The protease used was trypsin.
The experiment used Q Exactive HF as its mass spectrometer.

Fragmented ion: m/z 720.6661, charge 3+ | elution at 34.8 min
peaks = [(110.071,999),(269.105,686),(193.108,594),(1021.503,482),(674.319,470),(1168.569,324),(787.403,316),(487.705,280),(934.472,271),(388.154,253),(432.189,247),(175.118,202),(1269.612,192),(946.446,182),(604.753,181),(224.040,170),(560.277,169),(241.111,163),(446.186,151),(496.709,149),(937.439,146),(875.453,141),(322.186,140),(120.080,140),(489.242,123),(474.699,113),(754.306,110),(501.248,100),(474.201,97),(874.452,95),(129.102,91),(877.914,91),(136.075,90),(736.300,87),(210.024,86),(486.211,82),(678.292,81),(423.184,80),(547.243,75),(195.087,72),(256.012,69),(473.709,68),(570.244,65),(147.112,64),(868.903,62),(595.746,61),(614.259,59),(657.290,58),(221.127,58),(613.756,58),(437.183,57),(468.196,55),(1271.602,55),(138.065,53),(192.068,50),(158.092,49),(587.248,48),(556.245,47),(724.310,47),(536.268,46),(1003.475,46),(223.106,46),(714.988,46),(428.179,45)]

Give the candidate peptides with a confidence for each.
  HMHGFGSHTFSFINAANER: very strong

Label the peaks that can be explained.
{"175.118": "y1", "489.242": "y4", "560.277": "y5", "674.319": "y6", "787.403": "y7", "934.472": "y8", "1021.503": "y9", "1168.569": "y10", "1269.612": "y11", "877.914": "y16 2+", "946.446": "y17 2+", "269.105": "b2", "754.306": "b7", "446.186": "b8 2+", "496.709": "b9 2+", "570.244": "b10 2+", "613.756": "b11 2+", "158.092": "y1-NH3", "657.290": "y6-NH3", "868.903": "y16-H2O 2+", "937.439": "y17-H2O 2+", "388.154": "b3-H2O", "736.300": "b7-H2O", "437.183": "b8-H2O 2+", "487.705": "b9-H2O 2+", "604.753": "b11-H2O 2+", "678.292": "b12-H2O 2+", "241.111": "a2", "714.988": "prec-NH3 3+", "195.087": "int(HG)", "110.071": "imm. H", "120.080": "imm. F", "614.259": "b11 2+ isotope"}

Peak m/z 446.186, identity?
m/z 446.186 is due to b8 2+, that is, the first 8 residues (HMHGFGSH), charge 2+.

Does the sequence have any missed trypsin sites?
The peptide contains none.

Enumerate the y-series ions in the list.
y1, y4, y5, y6, y7, y8, y9, y10, y11, y16 and y17.

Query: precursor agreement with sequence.
The calculated value is m/z 720.6658, and the resulting error is +0.4 ppm.